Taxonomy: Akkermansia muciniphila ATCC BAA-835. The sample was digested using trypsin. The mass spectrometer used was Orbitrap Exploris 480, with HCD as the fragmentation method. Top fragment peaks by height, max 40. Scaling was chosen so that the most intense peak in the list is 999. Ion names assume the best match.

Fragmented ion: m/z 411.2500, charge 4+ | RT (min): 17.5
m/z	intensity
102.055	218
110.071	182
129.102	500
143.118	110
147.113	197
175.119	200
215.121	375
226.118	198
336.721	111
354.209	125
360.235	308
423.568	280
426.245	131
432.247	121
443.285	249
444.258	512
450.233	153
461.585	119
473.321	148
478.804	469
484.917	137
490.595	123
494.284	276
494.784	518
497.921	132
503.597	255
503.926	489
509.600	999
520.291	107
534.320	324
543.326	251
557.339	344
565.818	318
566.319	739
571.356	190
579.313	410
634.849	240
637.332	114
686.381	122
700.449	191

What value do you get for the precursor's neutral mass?
1640.971 Da, calculated as (m/z − 1.00728) × 4.

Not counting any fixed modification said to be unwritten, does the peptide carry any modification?
Nope.

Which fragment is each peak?
444.258 (b4) | 478.804 (y9²⁺) | 557.339 (b5) | 534.320 (y10-H2O²⁺) | 360.235 (y3) | 543.326 (y10²⁺) | 443.285 (y8²⁺) | 102.055 (E immonium) | 175.119 (y1) | 700.449 (y6) | 473.321 (y4) | 426.245 (b4-H2O) | 686.381 (b6)

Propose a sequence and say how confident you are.
RLSSLEAGKNLLGKR
Posterior probability: 0.99

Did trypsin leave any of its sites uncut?
3 altogether: after R1, K9 and K14.

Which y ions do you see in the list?
y1, y3, y4, y6, y8, y9 and y10.

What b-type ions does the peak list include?
b4, b5 and b6.